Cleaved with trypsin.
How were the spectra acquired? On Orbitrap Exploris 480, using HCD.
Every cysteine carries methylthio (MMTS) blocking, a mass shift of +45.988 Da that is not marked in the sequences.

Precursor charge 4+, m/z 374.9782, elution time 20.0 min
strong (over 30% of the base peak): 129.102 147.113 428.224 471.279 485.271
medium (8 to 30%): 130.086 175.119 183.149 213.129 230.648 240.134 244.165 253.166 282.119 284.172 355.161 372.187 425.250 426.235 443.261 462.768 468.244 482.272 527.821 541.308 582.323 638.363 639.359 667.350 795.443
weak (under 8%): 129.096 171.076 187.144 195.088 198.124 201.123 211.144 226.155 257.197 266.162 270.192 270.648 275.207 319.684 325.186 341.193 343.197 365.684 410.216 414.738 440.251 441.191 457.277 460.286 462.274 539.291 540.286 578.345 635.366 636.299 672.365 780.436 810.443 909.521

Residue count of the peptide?
13 residues long.

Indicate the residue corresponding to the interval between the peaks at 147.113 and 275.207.
Peak-to-peak difference 128.094; matches lysine (K), residue mass 128.095.

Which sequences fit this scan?
KVNTLIRPDGQKK (confident)

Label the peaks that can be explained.
129.10 y1-18 | 130.09 y1-17 | 147.11 y1 | 211.14 b2-17 | 213.13 b4-18^2 | 230.65 y4^2 | 257.20 y2-18 | 275.21 y2 | 325.19 b3-17 | 414.74 y7^2 | 425.25 b4-18 | 426.24 b4-17 | 443.26 b4 | 460.29 y4 | 462.27 y8-18^2 | 462.77 y8-17^2 | 471.28 y8^2 | 482.27 internal IRPD | 527.82 y9^2 | 578.35 y10^2 | 635.37 y11^2 | 672.37 y6

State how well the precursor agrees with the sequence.
Calc. m/z 374.9781, error +0.2 ppm.

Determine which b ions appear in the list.
b4.